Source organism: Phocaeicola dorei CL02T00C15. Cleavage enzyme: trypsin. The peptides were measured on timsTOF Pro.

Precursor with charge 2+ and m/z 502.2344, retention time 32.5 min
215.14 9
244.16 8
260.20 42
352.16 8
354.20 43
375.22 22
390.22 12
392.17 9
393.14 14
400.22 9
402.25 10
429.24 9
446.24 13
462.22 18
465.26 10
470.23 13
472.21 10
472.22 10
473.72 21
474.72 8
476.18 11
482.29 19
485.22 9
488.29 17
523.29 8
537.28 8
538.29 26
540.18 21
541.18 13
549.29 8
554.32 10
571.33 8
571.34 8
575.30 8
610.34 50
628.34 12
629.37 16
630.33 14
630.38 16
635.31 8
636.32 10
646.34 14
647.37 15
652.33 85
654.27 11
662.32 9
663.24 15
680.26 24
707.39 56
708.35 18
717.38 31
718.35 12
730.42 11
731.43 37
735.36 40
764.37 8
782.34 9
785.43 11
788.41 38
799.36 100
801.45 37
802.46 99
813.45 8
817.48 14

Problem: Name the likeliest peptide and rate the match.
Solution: GFM[+15.9949]NYDLK
Probability correct: 99%

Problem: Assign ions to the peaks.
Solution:
260.20: y2
375.22: y3
393.14: internal NYD
470.23: precursor-64^2
473.72: y7^2
538.29: y4
652.33: y5
680.26: b6-64
735.36: y6-64
782.34: y6-17
799.36: y6